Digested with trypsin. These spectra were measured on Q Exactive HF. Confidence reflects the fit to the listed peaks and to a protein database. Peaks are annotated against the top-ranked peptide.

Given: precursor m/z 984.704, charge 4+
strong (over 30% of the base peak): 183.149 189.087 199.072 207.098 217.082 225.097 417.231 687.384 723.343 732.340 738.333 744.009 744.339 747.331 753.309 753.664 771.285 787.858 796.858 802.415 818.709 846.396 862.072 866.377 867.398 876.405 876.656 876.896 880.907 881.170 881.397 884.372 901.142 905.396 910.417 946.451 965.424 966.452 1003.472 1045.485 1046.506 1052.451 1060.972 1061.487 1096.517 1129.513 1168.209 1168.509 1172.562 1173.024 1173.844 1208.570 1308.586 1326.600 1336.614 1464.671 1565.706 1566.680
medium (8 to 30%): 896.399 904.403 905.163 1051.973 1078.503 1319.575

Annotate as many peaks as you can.
mz,ion
207.10,y2 +ST
417.23,y4 +PI
687.38,y6 +RN
802.42,y7 +D
1045.49,y9 +NE
1208.57,y10 +Y
1336.61,y11 +Q
1464.67,y12 +Q
1565.71,y13 +T
1172.56,y20 2+
217.08,b2 +ES
771.29,b7
884.37,b8 +I
1096.52,b10 +VI
1326.60,b12 +TE
732.34,b13 2+ +H
796.86,b14 2+ +E
846.40,b15 2+ +V
1003.47,b18 2+ +AQD
1060.97,b19 2+ +D
1129.51,b20 2+ +H
867.40,b23 3+ +LTQ
1173.84,b30 3+
1319.58,y11-NH3
199.07,b2-H2O
866.38,b8-H2O
965.42,b9-H2O
1078.50,b10-H2O
1308.59,b12-H2O
723.34,b13-H2O 2+
787.86,b14-H2O 2+
1051.97,b19-H2O 2+
1052.45,b19-NH3 2+
189.09,a2
225.10,internal-SH

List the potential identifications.
#1 ESSESHNIVITEHEVAQDDHLTQQYNEDRNPIST, probability 0.99

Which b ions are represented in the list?
b2, b7, b8, b10, b12, b13, b14, b15, b18, b19, b20, b23 and b30.

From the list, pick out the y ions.
y2, y4, y6, y7, y9, y10, y11, y12, y13 and y20.

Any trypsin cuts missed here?
1, after R29.